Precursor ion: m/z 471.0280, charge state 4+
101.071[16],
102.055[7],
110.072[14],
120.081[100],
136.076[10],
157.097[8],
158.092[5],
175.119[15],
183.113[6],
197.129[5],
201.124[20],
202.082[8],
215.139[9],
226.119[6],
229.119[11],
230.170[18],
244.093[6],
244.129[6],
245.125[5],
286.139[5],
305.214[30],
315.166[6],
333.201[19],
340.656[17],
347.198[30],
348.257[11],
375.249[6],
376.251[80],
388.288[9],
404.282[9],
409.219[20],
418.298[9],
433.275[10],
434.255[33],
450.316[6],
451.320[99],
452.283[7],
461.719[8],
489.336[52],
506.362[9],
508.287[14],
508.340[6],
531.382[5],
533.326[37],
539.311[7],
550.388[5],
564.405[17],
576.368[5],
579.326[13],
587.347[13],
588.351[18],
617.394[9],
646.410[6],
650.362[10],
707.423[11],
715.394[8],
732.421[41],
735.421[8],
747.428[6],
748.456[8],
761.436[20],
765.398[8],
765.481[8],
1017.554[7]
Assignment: (tmtpro)-ALQDIDGVSNLK(tmtpro) (near certain, 99%)
Calculated mass: 1880.0864 Da; Precursor error: -1.9 ppm; Intensity explained: 40%; Bonds covered: 8 of 11; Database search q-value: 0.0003
Fragment matches: Imm-Q = 101.071, internal-GVS-H2O = 226.119, internal-GVS = 244.129, internal-IDG = 286.139, whole tag = 305.214, internal-SNL = 315.166, a1 = 348.257, b1 = 376.251, y1 = 451.320, y6-H2O++ = 452.283, b2 = 489.336, y2 = 564.405, b3 = 617.394, b4-NH3 = 715.394, b4 = 732.421, y4-NH3 = 748.456, y4 = 765.481, b7 = 1017.554

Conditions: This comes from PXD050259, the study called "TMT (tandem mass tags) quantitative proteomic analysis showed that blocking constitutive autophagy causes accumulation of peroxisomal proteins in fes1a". Sampled organism(s): Arabidopsis thaliana. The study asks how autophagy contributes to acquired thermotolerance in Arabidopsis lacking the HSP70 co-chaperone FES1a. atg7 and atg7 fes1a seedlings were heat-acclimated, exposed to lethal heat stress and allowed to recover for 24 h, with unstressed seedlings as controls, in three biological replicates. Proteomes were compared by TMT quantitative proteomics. The digest was prepared with trypsin. Instrument = Q Exactive HF; fragmentation = HCD.